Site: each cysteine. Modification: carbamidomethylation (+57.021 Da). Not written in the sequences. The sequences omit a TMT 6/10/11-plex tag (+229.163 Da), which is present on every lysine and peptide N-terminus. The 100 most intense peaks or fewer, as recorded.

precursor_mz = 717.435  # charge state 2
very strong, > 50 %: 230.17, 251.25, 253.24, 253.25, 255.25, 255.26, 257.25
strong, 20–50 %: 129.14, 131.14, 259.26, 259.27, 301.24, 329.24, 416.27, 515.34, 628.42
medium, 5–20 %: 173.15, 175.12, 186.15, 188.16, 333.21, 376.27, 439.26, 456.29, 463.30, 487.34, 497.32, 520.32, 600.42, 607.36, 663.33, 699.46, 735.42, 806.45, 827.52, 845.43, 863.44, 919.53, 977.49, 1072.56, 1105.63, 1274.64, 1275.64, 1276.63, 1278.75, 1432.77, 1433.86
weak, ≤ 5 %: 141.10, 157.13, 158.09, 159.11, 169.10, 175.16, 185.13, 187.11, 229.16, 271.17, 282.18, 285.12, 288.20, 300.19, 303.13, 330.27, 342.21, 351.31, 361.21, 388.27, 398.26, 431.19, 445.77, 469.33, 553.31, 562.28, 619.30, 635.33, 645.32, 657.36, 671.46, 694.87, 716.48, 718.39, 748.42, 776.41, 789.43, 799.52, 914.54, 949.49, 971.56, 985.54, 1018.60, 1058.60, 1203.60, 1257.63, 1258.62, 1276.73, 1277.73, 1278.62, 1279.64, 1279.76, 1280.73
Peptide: VSVIAQSGSK [almost certain]
Mods: only the fixed ones; Molecular formula: C57[13C]8H114N14[15N]2O19; Matched intensity: 40%; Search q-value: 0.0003; Protein's organism: Mytilus galloprovincialis; Order taken from the database: none
Matched peaks: reporter ion at 129.14; reporter ion at 131.14; tag ion at 230.17; int. SVI-H2O at 282.18; int. SVI at 300.19; a(1) at 301.24; b(1) at 329.24; y(1) at 376.27; a(2) at 388.27; b(2)-H2O at 398.26; b(2) at 416.27; y(2) at 463.30; a(3) at 487.34; b(3)-H2O at 497.32; b(3) at 515.34; y(3) at 520.32; a(4) at 600.42; y(4) at 607.36; b(4) at 628.42; a(5) at 671.46; b(5) at 699.46; y(5) at 735.42; y(6)-NH3 at 789.43; a(6) at 799.52; y(6) at 806.45; b(6) at 827.52; b(7) at 914.54; y(7) at 919.53; b(8) at 971.56; y(8) at 1018.60; b(9) at 1058.60; y(9) at 1105.63; precursor at 1433.86

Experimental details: The sample under study is from Mytilus galloprovincialis. Sample details: material: oocytes; multiplexed conditions: seawater control, DMSO 1.5 M, ethylene glycol 1.5 M, each cryoprotectant with flash freezing or monitored slow freezing; fraction: 7. The digestion used trypsin. Data acquired on LTQ Orbitrap Elite.